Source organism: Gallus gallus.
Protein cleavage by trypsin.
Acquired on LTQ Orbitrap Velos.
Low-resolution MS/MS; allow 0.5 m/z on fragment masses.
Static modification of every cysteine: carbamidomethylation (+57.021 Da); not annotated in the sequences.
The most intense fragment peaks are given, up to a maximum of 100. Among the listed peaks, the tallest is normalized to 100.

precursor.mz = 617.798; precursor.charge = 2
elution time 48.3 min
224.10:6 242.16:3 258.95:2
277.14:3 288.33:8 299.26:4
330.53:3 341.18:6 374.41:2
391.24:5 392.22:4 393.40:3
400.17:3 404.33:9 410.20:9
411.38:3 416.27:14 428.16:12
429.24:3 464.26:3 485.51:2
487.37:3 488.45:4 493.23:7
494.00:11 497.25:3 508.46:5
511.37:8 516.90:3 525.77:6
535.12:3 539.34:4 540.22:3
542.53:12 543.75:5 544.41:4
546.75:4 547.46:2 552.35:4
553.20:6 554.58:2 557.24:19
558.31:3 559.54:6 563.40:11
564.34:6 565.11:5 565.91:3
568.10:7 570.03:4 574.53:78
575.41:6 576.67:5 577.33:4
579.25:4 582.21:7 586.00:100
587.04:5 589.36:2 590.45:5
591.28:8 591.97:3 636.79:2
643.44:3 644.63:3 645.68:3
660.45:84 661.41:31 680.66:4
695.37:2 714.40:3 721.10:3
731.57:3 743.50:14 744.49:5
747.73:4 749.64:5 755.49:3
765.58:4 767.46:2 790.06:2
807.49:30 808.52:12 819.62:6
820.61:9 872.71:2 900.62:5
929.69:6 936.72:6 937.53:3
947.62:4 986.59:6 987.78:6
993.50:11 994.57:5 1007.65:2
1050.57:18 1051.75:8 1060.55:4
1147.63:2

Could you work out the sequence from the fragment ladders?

The precursor has m/z 617.798 and charge 2+, which gives a neutral mass of 1233.581 Da.

y ions, from the C-terminus, starting at water plus a proton (19.018):
y2 288.33: +269.31 = maybe L/I + R; order not shown
y3 416.27: +127.94 = K/Q
y4 563.40: +147.13 = F
y5 660.45: +97.05 = P
y6 807.49: +147.04 = a mass that would fit F, or M(+15.99)
y? 993.50: +186.01 = maybe W, or A + D, or E + G, or S + V; order not shown
y? 1050.57: +57.07 = G
y? 1147.63: +97.06 = P
Gap between the last y ion and the whole peptide (MH+): 86.96 = S

b ladder as read from the N-terminus, with a proton (1.007) as the base:
b? 242.16: +241.15 = maybe K/Q + L/I; order not shown
b? 299.26: +57.10 = G
b? 428.16: +128.90 = E
b? 1060.55: +632.39 = an unassigned stretch
From the last b ion up to MH+ less water: 156.03 = R

Given the precursor mass, the b ion at 1060.55 and the y ion at 288.33 break bonds that are 113.28 apart: L/I

Partial sequence: SPGGE{147.04}PF(K/Q)LR. Each L may be isoleucine.

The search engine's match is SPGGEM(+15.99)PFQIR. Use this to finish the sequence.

147.04: M(+15.99), 147.035 by calculation
The peptide's calculated mass is 1233.581 Da.

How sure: 99%
Fragment matches:
y2: 288.33
y3: 416.27
y4: 563.40
y5: 660.45
y6: 807.49
y6++: 404.33
y8: 993.50
y9: 1050.57
y10: 1147.63
y10++: 574.53
b3: 242.16
b4: 299.26
b5: 428.16
b10: 1060.55
y5-NH3: 643.44
b3-H2O: 224.10
b5-H2O: 410.20
b6-H2O: 557.24
b5-H2O 13C: 411.38
b5 13C: 429.24
b6-H2O 13C: 558.31
y5 13C: 661.41
y6 13C: 808.52
y8 13C: 994.57
y9 13C: 1051.75